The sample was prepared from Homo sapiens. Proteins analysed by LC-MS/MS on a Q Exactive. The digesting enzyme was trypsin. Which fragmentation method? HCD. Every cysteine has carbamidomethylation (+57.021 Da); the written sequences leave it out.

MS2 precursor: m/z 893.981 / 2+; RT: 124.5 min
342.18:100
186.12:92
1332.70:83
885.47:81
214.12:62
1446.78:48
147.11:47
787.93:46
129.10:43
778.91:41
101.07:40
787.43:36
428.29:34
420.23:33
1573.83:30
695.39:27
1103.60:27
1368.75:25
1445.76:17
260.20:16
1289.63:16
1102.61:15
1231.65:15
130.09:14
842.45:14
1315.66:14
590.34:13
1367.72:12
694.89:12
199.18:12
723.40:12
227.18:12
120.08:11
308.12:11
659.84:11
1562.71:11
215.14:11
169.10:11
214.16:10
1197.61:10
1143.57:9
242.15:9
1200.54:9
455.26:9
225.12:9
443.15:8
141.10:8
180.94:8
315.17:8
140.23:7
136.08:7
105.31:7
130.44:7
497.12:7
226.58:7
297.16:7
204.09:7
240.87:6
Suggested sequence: NVQLTENEIRGLCLK (firm)
Modifications: only the fixed ones; Elemental formula: C75H131N23O25S; Explained intensity: 69%; Cleavages seen: 9 of 14; Protein match: Serine/threonine-protein phosphatase PP1-alpha catalytic subunit (PPP1CA, P62136); Observed mass: 1785.947 Da
Matched peaks:
- 342.18: b3
- 186.12: a2
- 1332.70: y11
- 885.47: parent-NH3^2
- 214.12: b2
- 147.11: y1
- 787.93: y13^2 M+1
- 129.10: y1-H2O
- 778.91: y13-NH3^2
- 101.07: imm(Q)
- 787.43: y13^2
- 420.23: y3
- 1573.83: y13
- 1445.76: y12
- 260.20: y2
- 1102.61: y9
- 1231.65: y10
- 130.09: y1-NH3
- 1315.66: y11-NH3
- 590.34: y5
- 1367.72: b12
- 723.40: y12^2
- 215.14: internal LT
- 214.16: internal QL-CO
- 1197.61: b10
- 242.15: internal QL
- 455.26: b4